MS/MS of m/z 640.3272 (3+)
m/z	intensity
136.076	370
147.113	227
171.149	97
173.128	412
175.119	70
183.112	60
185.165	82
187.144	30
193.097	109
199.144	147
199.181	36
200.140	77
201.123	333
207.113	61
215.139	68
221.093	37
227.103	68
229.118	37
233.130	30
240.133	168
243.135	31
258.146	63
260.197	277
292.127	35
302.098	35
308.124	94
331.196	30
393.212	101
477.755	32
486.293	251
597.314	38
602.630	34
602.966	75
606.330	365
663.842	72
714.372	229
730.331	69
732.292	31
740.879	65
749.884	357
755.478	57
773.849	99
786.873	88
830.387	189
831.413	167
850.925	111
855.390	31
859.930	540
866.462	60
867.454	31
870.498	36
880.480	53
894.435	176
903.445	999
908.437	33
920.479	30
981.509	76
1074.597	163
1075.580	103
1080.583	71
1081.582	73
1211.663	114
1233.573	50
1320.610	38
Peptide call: ISGYATDHGFDRIPELK (near certain, 99%)
Formula: C86H131N23O27
Calculated mass: 1917.9585 Da
Bonds covered: 14 of 16
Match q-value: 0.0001
Order not fixed by the main ion series: G9-F10, P14-E15
Annotated peaks: 136.076 is Imm-Y | 147.113 is y1+ | 173.128 is a2+ | 183.112 is b2-H2O+ | 193.097 is internal GY-CO | 201.123 is b2+ | 215.139 is internal EL-CO | 221.093 is internal GY | 227.103 is internal PE | 240.133 is b3-H2O+ | 243.135 is internal EL | 258.146 is b3+ | 260.197 is y2+ | 292.127 is internal GYA | 308.124 is internal SGY | 486.293 is y4+ | 602.630 is y16+++ | 606.330 is y10++ | 663.842 is y11++ | 714.372 is y12++ | 740.879 is y13-H2O++ | 749.884 is y13++ | 755.478 is y6+ | 830.387 is b15++ | 831.413 is y14++ | 850.925 is y15-H2O++ | 859.930 is y15++ | 870.498 is y7+ | 894.435 is y16-H2O++ | 903.445 is y16++ | 1074.597 is y9+ | 1211.663 is y10+ | 1320.610 is b12+

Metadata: Protein digestion was performed with trypsin.